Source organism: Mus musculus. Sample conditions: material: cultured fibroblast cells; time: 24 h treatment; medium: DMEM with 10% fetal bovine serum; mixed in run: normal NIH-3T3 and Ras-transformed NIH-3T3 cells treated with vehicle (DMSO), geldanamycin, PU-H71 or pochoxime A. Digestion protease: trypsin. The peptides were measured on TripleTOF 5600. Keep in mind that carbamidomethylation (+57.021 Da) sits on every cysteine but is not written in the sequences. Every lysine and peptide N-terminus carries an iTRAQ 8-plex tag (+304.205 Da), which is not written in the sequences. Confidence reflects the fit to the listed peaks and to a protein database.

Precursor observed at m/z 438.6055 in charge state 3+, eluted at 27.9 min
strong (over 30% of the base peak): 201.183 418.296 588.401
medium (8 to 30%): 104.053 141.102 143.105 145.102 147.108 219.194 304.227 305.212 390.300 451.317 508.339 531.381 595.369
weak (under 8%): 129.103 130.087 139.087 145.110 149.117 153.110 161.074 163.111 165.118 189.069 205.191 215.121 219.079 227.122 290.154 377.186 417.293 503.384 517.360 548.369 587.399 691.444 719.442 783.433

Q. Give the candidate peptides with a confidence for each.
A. LLGMSGK
Reliability: very high
Runners-up: none

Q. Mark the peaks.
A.
* 104.05 = imm M
* 161.07 = GM-CO internal
* 189.07 = GM internal
* 219.08 = MS internal
* 305.21 = intact tag
* 390.30 = a1
* 418.30 = b1
* 451.32 = y1
* 503.38 = a2
* 508.34 = y2
* 531.38 = b2
* 588.40 = b3
* 595.37 = y3
* 691.44 = a4
* 719.44 = b4
* 783.43 = y5

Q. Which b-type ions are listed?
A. b1, b2, b3 and b4.